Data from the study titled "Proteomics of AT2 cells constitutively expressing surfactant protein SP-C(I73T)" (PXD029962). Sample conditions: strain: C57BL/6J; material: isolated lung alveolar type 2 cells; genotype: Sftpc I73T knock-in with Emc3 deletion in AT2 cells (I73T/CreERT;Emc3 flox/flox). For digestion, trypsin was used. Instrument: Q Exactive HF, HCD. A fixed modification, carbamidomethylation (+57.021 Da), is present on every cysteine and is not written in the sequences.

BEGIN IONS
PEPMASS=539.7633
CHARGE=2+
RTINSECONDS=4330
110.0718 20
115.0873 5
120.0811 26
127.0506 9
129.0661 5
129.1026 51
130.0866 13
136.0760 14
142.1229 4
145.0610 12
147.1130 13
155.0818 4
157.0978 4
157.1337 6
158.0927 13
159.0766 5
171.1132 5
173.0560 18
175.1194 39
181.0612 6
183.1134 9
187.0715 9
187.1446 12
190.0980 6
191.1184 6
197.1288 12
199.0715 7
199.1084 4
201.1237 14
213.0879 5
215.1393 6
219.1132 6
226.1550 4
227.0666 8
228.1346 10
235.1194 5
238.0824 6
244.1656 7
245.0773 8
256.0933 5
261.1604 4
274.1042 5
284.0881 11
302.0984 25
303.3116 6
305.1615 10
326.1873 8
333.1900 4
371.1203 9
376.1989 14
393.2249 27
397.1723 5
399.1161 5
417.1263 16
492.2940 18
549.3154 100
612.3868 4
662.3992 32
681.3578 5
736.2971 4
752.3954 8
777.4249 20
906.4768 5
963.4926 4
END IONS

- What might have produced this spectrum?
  {"N(deam)GEDLGVAFR": "99%"}

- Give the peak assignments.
  y1+ at 175.1194, y3+ at 393.2249, y4+ at 492.2940, y5+ at 549.3154, y6+ at 662.3992, y7+ at 777.4249, y8+ at 906.4768, y9+ at 963.4926, b2+ at 173.0560, b3+ at 302.0984, b4+ at 417.1263, y1-NH3+ at 158.0927, y2-NH3+ at 305.1615, y3-NH3+ at 376.1989, b3-H2O+ at 284.0881, b4-H2O+ at 399.1161, a2+ at 145.0610, a3+ at 274.1042, GV-CO internal at 129.1026, GV internal at 157.0978, GE-CO internal at 159.0766, LG internal at 171.1132, GE internal at 187.0715, AF-CO internal at 191.1184, AF internal at 219.1132, ED-H2O internal at 227.0666, GVA internal at 228.1346, ED internal at 245.0773, F immonium at 120.0811

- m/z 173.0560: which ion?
  m/z 173.0560 is identified as b2+, representing the first 2 residues (NG), charge 1+.

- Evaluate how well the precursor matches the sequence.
  The calculated value is m/z 539.7618, and the resulting error is +2.7 ppm.

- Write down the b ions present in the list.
  b2, b3 and b4.